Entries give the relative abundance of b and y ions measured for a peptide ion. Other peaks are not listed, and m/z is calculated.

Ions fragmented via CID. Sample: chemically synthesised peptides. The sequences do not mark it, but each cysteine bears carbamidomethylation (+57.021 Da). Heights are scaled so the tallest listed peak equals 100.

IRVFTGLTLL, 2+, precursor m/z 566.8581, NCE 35
245.186 25 y2
270.192 9 b2
346.234 19 y3
369.261 3 b3
444.769 41 b8^2
459.318 6 y4
501.311 100 b9^2
510.316 9 y9^2
516.339 25 y5
617.377 25 b5
674.398 3 b6
764.455 6 y7
787.482 72 b7
863.524 12 y8
888.530 97 b8
1001.614 28 b9

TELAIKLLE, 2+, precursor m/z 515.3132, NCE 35
148.060 4 y1
231.098 58 b2
261.145 7 y2
344.182 29 b3
374.229 4 y3
385.245 1 b7^2
400.268 6 y7^2
415.219 27 b4
441.787 8 b8^2
464.789 4 y8^2
502.324 29 y4
528.303 13 b5
615.408 35 y5
656.398 3 b6
686.445 48 y6
769.482 14 b7
799.529 100 y7
882.566 39 b8

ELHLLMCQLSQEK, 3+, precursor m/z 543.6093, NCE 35
276.155 6 y2
302.669 9 y5^2
366.698 6 y6^2
369.204 12 b6^2
380.193 4 b3
404.214 9 y3
446.713 27 y7^2
449.220 25 b7^2
491.246 100 y4
493.277 4 b4
512.234 14 y8^2
513.249 66 b8^2
568.776 3 y9^2
569.791 34 b9^2
604.330 64 y5
606.361 11 b5
613.307 10 b10^2
625.318 3 y10^2
677.336 8 b11^2
693.847 3 y11^2
732.389 33 y6
737.401 15 b6
741.858 15 b12^2
892.419 8 y7
897.432 4 b7
1025.491 7 b8

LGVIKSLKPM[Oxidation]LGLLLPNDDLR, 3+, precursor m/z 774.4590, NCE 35
270.181 7 b3
288.203 22 y2
356.242 1 b7^2
365.180 2 y6^2
383.265 5 b4
403.230 4 y3
421.722 1 y7^2
468.816 1 b9^2
511.360 5 b5
518.257 2 y4
542.333 1 b10^2
598.392 7 b6
619.859 1 y11^2
627.386 6 b12^2
632.300 3 y5
683.928 20 b13^2
693.376 23 y12^2
711.476 15 b7
729.353 100 y6
740.470 31 b14^2
741.903 16 y13^2
797.012 43 b15^2
805.950 8 y14^2
839.571 12 b8
842.437 38 y7
845.539 3 b16^2
862.492 2 y15^2
906.008 36 y16^2
936.624 4 b9
955.521 26 y8
960.074 9 b18^2
970.056 22 y17^2
1017.587 46 b19^2
1026.598 11 y18^2
1068.605 7 y9
1074.129 3 b20^2
1076.132 2 y19^2
1083.659 5 b10
1125.626 10 y10
1196.744 2 b11
1238.710 3 y11
1482.798 2 y13
1593.017 3 b15

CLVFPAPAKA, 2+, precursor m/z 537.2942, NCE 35
218.150 4 y2
229.142 5 y5^2
274.122 45 b2
277.668 2 y6^2
289.187 1 y3
351.203 2 y7^2
373.190 84 b3
386.240 31 y4
400.737 2 y8^2
457.277 4 y5
492.770 18 b9^2
520.259 38 b4
554.330 82 y6
617.312 2 b5
688.349 25 b6
701.398 100 y7
785.401 2 b7
800.466 77 y8
856.439 19 b8
913.551 1 y9

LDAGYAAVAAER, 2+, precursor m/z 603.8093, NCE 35
175.119 1 y1
229.118 9 b2
300.155 6 b3
304.162 8 y2
344.193 2 y7^2
357.177 8 b4
375.199 29 y3
425.725 2 y8^2
446.236 56 y4
454.235 2 y9^2
489.754 13 y10^2
520.240 32 b5
545.304 43 y5
547.267 4 y11^2
591.277 17 b6
616.341 59 y6
662.314 15 b7
687.378 100 y7
761.383 24 b8
832.420 22 b9
850.442 17 y8
903.457 7 b10
907.463 22 y9
978.500 25 y10
1032.500 4 b11
1093.527 3 y11

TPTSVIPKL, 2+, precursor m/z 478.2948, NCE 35
199.108 25 b2
260.197 8 y2
285.205 2 y5^2
300.155 5 b3
328.721 3 y6^2
357.250 100 y3
379.245 18 y7^2
387.187 9 b4
412.747 48 b8^2
427.771 60 y8^2
470.334 73 y4
486.256 12 b5
569.402 23 y5
599.340 57 b6
656.434 20 y6
696.393 7 b7
757.482 36 y7
824.488 15 b8
854.535 2 y8